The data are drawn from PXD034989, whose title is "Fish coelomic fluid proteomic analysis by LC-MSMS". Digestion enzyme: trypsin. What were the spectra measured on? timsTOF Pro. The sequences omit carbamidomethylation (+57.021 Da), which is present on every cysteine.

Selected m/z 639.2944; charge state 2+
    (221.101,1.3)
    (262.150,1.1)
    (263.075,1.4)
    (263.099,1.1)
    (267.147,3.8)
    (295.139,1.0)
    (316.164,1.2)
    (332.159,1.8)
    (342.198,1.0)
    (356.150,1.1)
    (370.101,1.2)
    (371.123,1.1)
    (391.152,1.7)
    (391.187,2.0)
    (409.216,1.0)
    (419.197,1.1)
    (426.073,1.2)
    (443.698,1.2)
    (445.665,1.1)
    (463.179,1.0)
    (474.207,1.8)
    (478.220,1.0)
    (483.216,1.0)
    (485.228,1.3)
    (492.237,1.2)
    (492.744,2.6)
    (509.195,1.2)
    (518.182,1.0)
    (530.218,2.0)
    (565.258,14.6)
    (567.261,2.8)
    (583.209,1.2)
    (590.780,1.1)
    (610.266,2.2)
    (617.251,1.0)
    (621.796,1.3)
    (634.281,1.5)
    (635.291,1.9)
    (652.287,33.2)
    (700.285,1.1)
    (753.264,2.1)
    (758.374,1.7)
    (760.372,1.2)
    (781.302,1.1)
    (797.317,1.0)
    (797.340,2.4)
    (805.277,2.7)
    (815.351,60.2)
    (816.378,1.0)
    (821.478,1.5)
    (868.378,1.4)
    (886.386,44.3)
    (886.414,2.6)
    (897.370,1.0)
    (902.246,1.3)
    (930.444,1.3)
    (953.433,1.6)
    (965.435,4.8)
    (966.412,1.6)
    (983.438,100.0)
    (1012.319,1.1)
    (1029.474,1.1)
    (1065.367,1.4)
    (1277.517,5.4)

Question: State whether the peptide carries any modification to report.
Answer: Negative.

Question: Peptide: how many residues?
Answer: Number of residues: 11.

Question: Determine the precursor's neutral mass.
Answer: 1276.574 Da, obtained as 2 × (m/z − 1.00728).

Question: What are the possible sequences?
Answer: FFPAYSSSESR - high

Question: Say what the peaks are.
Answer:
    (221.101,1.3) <?>
    (262.150,1.1) <y2+>
    (263.075,1.4) <?>
    (263.099,1.1) <?>
    (267.147,3.8) <a2+>
    (295.139,1.0) <b2+>
    (316.164,1.2) <FPA internal>
    (332.159,1.8) <PAY internal>
    (342.198,1.0) <?>
    (356.150,1.1) <?>
    (370.101,1.2) <?>
    (371.123,1.1) <?>
    (391.152,1.7) <?>
    (391.187,2.0) <y3+>
    (409.216,1.0) <?>
    (419.197,1.1) <?>
    (426.073,1.2) <?>
    (443.698,1.2) <y8++>
    (445.665,1.1) <?>
    (463.179,1.0) <?>
    (474.207,1.8) <?>
    (478.220,1.0) <y4+>
    (483.216,1.0) <y9-H2O++>
    (485.228,1.3) <?>
    (492.237,1.2) <?>
    (492.744,2.6) <?>
    (509.195,1.2) <?>
    (518.182,1.0) <?>
    (530.218,2.0) <?>
    (565.258,14.6) <y5+>
    (567.261,2.8) <?>
    (583.209,1.2) <?>
    (590.780,1.1) <?>
    (610.266,2.2) <?>
    (617.251,1.0) <?>
    (621.796,1.3) <?>
    (634.281,1.5) <y6-H2O+>
    (635.291,1.9) <?>
    (652.287,33.2) <y6+>
    (700.285,1.1) <?>
    (753.264,2.1) <?>
    (758.374,1.7) <?>
    (760.372,1.2) <?>
    (781.302,1.1) <?>
    (797.317,1.0) <?>
    (797.340,2.4) <y7-H2O+>
    (805.277,2.7) <?>
    (815.351,60.2) <y7+>
    (816.378,1.0) <?>
    (821.478,1.5) <?>
    (868.378,1.4) <y8-H2O+>
    (886.386,44.3) <y8+>
    (886.414,2.6) <?>
    (897.370,1.0) <?>
    (902.246,1.3) <?>
    (930.444,1.3) <?>
    (953.433,1.6) <?>
    (965.435,4.8) <y9-H2O+>
    (966.412,1.6) <y9-NH3+>
    (983.438,100.0) <y9+>
    (1012.319,1.1) <?>
    (1029.474,1.1) <?>
    (1065.367,1.4) <?>
    (1277.517,5.4) <?>

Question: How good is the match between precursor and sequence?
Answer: The theoretical value, m/z 639.2935, yields a relative error of +1.4 ppm.

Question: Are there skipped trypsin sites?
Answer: No.

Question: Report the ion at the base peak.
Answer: The ion y9+ accounts for m/z 983.438: the last 9 residues (PAYSSSESR), charge 1+.